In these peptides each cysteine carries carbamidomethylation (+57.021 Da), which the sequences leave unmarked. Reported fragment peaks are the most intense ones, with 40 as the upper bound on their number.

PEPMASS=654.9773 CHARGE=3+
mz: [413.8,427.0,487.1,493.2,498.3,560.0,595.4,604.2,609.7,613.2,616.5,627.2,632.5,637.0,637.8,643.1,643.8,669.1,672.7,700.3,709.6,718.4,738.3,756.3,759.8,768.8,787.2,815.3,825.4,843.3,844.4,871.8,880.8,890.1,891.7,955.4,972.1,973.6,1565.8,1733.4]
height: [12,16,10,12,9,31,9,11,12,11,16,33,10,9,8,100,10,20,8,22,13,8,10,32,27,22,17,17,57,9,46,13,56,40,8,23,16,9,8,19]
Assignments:
mz,ion
498.3,y4
613.2,y5
700.3,y6
787.2,y7
844.4,y8
487.1,y9(2+)
604.2,y11(2+)
669.1,y12(2+)
718.4,y13(2+)
768.8,y14(2+)
825.4,y15(2+)
890.1,y16(2+)
427.0,b4
627.2,b6
756.3,b7
843.3,b8
632.5,b12(2+)
759.8,y14-H2O(2+)
880.8,y16-H2O(2+)
738.3,b7-H2O
815.3,a8
Sequence: LAEITVESFEGSSDTSYK
Match confidence: 99%
Formula: C85H131N19O34
Calculated monoisotopic mass: 1961.9106 Da
Explained intensity: 59%
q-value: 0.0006
Observed mass: 1961.910 Da

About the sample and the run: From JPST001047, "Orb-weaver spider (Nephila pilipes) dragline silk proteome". This one is from Nephila pilipes. Digestion was done with trypsin. These spectra were measured on LTQ Orbitrap. Fragment tolerance: 0.5 m/z.